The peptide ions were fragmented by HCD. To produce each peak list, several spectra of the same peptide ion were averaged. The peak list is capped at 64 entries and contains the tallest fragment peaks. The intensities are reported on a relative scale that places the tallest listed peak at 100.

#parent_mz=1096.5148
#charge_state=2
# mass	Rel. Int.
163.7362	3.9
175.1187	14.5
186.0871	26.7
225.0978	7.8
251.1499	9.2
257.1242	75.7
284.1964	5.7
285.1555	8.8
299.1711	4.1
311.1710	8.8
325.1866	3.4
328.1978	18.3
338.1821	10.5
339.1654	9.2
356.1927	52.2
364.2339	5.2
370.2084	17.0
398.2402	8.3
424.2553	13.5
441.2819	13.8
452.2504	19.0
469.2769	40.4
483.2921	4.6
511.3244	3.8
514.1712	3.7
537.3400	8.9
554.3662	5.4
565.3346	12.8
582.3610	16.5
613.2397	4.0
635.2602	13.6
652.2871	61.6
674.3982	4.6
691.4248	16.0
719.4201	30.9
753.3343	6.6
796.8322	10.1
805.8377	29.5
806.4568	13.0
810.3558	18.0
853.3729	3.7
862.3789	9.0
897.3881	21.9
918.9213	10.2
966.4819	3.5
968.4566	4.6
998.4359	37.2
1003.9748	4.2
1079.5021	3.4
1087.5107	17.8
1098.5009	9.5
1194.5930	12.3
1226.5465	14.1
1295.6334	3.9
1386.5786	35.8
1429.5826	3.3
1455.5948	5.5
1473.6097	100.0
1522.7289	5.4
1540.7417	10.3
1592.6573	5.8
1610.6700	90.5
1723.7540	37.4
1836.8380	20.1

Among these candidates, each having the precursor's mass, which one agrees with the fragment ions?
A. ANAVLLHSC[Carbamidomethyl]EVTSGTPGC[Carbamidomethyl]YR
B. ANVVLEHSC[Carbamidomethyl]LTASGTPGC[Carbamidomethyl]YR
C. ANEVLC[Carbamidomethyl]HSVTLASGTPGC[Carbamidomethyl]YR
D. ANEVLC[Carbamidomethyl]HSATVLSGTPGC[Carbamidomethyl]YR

A = ANAVLLHSC[Carbamidomethyl]EVTSGTPGC[Carbamidomethyl]YR.

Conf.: firm
Fragment assignments:
- y1, 175.12
- y2, 338.18
- y5, 652.29
- y6, 753.33
- y7, 810.36
- y8, 897.39
- y9, 998.44
- y11, 1226.55
- y12, 1386.58
- y13, 1473.61
- y14, 1610.67
- y14++, 805.84
- y15, 1723.75
- y15++, 862.38
- y16, 1836.84
- y16++, 918.92
- y17++, 968.46
- y18++, 1003.97
- b2, 186.09
- b3, 257.12
- b4, 356.19
- b5, 469.28
- b6, 582.36
- b7, 719.42
- b8, 806.46
- b9, 966.48
- b11, 1194.59
- b12, 1295.63
- b15, 1540.74
- y5-NH3, 635.26
- y10-H2O, 1079.50
- y13-H2O, 1455.59
- y14-H2O, 1592.66
- y14-H2O++, 796.83
- y15-H2O++, 853.37
- b4-NH3, 339.17
- b5-NH3, 452.25
- b6-NH3, 565.33
- b15-H2O, 1522.73
- a4, 328.20
- a5, 441.28
- a6, 554.37
- a7, 691.42
- prec-H2O++, 1087.51
- internal HS, 225.10
- internal LH, 251.15
- internal AVL, 284.20
- internal NAV, 285.16
- internal LLH, 364.23
- internal NAVL, 398.24
- internal HSC[Carbamidomethyl]E, 514.17